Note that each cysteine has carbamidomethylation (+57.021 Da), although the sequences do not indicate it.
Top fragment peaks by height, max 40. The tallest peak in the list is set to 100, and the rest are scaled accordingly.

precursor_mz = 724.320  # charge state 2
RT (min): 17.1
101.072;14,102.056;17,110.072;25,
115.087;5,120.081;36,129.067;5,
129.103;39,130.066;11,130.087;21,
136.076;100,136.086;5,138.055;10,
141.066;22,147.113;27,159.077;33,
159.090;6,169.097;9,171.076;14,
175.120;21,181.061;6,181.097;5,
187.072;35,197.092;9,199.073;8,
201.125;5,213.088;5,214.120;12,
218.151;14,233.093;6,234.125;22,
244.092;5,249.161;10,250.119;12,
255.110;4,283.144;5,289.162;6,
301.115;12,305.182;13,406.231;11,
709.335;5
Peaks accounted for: 101.072 immonium Q | 102.056 immonium E | 120.081 immonium F | 129.103 y1-H2O | 130.087 y1-NH3 | 136.076 immonium Y | 147.113 y1 | 159.077 a2 | 187.072 b2 | 201.125 y2-NH3 | 218.151 y2 | 244.092 internal EN | 301.115 b3 | 305.182 y3 | 406.231 y4 | 709.335 y7
Possible peptides:
#1 GENFYQSSETSAK (confidence 99%)
Modifications: none; Molecular formula: C61H90N16O25; Calculated mass: 1446.6263 Da; Matched intensity: 61%; Cleavages seen: 7 of 12; Organism: Homo sapiens; Observed mass: 1446.625 Da; Residues whose order the peaks leave open: G1-E2, F4-Q6, S7-E9

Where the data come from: The biological material was derived from Homo sapiens. Sample conditions: material: urinary exosomes. Digested with trypsin. Fragmentation used: HCD.